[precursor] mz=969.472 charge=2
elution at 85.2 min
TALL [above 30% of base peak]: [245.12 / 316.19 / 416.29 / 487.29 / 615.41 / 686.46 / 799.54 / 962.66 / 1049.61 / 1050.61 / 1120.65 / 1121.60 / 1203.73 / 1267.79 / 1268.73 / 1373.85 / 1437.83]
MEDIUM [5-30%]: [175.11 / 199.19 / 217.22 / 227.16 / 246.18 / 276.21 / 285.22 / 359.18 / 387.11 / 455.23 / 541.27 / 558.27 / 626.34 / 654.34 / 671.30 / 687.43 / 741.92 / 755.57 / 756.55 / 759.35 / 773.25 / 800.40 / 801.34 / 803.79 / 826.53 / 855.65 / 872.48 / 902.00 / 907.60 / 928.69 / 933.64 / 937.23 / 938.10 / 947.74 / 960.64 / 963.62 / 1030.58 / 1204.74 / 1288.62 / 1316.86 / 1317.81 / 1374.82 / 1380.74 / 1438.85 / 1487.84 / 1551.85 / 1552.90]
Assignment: DEAANGLM[+15.9949]ASYLAQAGLAR
Match probability: 0.99
Elemental formula: C81H132N24O29S
Calculated monoisotopic mass: 1936.9313 Da
Observed mass: 1936.929 Da
Order taken from the database: D1-E2, G16-L17
Marked peaks: {"y1+": 175.11, "a2+": 217.22, "b2-H2O+": 227.16, "b2+": 245.12, "y2+": 246.18, "b3+": 316.19, "a4+ or y3+": 359.18, "b4+": 387.11, "y4+": 416.29, "y5+": 487.29, "b6-NH3+": 541.27, "b6+": 558.27, "y6+": 615.41, "b7-NH3+": 654.34, "b7+": 671.30, "y7+": 686.46, "y7+ iso1": 687.43, "y8+": 799.54, "b9-NH3+": 872.48, "precursor-H2O++": 960.64, "y9+": 962.66, "y9+ iso1": 963.62, "y10+": 1049.61, "y10+ iso1": 1050.61, "y11+": 1120.65, "y11+ iso1": 1121.60, "y12+": 1267.79, "y12+ iso1": 1268.73, "y13+": 1380.74, "y14+": 1437.83, "y14+ iso1": 1438.85, "y15+": 1551.85, "y15+ iso1": 1552.90}

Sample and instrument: Experimental condition: material: plasma extracellular vesicles. Digestion of the proteins employed trypsin. Mass spectrometer Orbitrap Fusion Lumos, fragmentation HCD. Fragments were measured at unit resolution, so match them within 0.5 m/z.